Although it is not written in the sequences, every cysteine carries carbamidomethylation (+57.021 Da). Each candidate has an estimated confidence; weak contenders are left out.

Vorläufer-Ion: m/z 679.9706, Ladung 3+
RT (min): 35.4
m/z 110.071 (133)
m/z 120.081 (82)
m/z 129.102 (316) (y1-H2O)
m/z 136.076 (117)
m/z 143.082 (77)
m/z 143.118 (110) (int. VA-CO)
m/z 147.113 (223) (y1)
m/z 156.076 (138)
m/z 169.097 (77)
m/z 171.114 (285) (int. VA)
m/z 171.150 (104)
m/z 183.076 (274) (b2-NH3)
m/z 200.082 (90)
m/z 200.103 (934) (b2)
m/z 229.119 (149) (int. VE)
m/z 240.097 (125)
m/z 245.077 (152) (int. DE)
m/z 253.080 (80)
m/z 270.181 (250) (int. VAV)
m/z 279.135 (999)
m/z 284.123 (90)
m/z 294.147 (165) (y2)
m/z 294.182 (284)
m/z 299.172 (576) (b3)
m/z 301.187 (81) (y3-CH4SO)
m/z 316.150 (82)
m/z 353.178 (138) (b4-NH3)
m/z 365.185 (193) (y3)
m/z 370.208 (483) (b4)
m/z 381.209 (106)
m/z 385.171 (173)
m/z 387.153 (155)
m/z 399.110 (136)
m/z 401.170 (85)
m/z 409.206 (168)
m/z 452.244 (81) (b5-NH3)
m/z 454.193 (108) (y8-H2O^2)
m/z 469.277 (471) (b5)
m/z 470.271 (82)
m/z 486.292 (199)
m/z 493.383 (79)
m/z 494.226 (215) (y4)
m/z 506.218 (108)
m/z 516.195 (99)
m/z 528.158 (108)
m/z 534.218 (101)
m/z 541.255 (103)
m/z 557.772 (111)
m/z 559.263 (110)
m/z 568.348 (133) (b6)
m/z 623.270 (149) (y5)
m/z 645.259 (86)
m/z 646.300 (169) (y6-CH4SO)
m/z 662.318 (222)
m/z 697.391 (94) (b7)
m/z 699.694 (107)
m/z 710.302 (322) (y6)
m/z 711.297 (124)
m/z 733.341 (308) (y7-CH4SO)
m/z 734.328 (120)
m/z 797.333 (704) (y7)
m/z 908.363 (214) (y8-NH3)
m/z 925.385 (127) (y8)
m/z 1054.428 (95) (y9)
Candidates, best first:
1. AQVAVVEGDDEQSSEEAM[Oxidation]K (secure, 99%)
Calculated monoisotopic mass: 2036.8844 Da
Bonds covered: 15 of 18
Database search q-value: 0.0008
Species: Danio rerio
Stretches of unproven order: A1-Q2, G8-D10

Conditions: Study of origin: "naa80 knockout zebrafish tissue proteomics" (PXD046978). The sample material stems from Danio rerio. Recorded for this sample: material: gut; genotype: wild type. Digestion: trypsin. These are HCD spectra acquired on Orbitrap Exploris 480.